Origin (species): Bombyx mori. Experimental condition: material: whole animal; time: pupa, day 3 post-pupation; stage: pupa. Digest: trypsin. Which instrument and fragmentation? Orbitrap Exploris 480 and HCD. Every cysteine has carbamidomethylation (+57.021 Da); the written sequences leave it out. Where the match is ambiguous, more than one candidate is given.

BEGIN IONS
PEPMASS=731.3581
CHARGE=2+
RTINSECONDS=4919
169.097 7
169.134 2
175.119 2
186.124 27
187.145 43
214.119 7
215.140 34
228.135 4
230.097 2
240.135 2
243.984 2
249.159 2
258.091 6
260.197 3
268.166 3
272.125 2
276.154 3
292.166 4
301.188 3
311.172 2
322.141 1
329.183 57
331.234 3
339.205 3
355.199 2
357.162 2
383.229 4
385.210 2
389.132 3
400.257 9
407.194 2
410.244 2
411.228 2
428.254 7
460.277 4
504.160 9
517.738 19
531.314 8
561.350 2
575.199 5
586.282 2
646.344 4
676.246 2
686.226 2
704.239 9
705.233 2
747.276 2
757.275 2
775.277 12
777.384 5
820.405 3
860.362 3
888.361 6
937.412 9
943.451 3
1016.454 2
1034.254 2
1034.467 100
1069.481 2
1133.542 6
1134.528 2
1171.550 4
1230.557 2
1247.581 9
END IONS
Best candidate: TLNVPCMDAEALK
ID confidence: confident, 99%
Close rivals: none
Formula: C61H104N16O21S2; Explained intensity: 82%; Bonds covered: 10 of 12; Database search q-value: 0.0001; From protein: Large ribosomal subunit protein uL1 (RpL10A, Q5UAS9); Position in protein: 79-91; Organism: Bombyx mori; Residues whose order the peaks leave open: T1-L2, L12-K13
Peak labels:
m/z 260.197: y2+
m/z 331.234: y3+
m/z 460.277: y4+
m/z 531.314: y5+
m/z 646.344: y6+
m/z 777.384: y7+
m/z 937.412: y8+
m/z 1034.467: y9+
m/z 517.738: y9++
m/z 1133.542: y10+
m/z 1247.581: y11+
m/z 215.140: b2+
m/z 329.183: b3+
m/z 428.254: b4+
m/z 1016.454: y9-H2O+
m/z 1230.557: y11-NH3+
m/z 311.172: b3-H2O+
m/z 410.244: b4-H2O+
m/z 411.228: b4-NH3+
m/z 187.145: a2+
m/z 301.188: a3+
m/z 400.257: a4+
m/z 186.124: NV-CO internal
m/z 214.119: NV internal
m/z 228.135: LN internal
m/z 230.097: PC-CO internal
m/z 258.091: PC internal
m/z 272.125: AEA internal
m/z 357.162: VPC internal
m/z 385.210: AEAL internal
m/z 389.132: PCM internal
m/z 504.160: PCMD internal
m/z 575.199: PCMDA internal
m/z 704.239: PCMDAE internal